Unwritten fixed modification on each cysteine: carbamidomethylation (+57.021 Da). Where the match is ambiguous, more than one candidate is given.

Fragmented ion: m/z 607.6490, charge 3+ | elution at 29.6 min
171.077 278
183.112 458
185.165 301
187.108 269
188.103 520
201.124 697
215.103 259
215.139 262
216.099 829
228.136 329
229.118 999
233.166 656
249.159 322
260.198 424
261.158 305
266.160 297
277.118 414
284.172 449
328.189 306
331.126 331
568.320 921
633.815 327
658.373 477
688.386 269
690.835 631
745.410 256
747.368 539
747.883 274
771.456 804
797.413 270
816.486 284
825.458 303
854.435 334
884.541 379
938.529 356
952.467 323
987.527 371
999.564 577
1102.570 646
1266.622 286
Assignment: LDVLNGDDYKEEGILK
Match confidence: very high
Modifications: none
Molecular formula: C80H129N19O29
Matched intensity: 29%
Bond coverage: 8 of 15
Order not fixed by the main ion series: G6-Y9, E11-I14, L15-K16
Explained peaks:
171.077 278 unknown
183.112 458 unknown
185.165 301 unknown
187.108 269 unknown
188.103 520 unknown
201.124 697 a2
215.103 259 unknown
215.139 262 unknown
216.099 829 unknown
228.136 329 unknown
229.118 999 b2
233.166 656 unknown
249.159 322 unknown
260.198 424 y2
261.158 305 unknown
266.160 297 unknown
277.118 414 unknown
284.172 449 unknown
328.189 306 b3
331.126 331 unknown
568.320 921 unknown
633.815 327 y11(2+)
658.373 477 unknown
688.386 269 y6
690.835 631 y12(2+)
745.410 256 unknown
747.368 539 y13(2+)
747.883 274 unknown
771.456 804 unknown
797.413 270 unknown
816.486 284 y7
825.458 303 unknown
854.435 334 y15(2+)
884.541 379 unknown
938.529 356 unknown
952.467 323 unknown
987.527 371 unknown
999.564 577 unknown
1102.570 646 unknown
1266.622 286 y11
Probable co-eluting peptide: NTDIINFIHK (2+), giving 216.099 b2, 284.172 y2, 331.126 b3, 771.456 y6, 884.541 y7, 999.564 y8

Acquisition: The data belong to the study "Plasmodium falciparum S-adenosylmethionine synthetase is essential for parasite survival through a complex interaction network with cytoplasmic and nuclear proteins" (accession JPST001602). Proteolysis was carried out with trypsin. These are HCD spectra.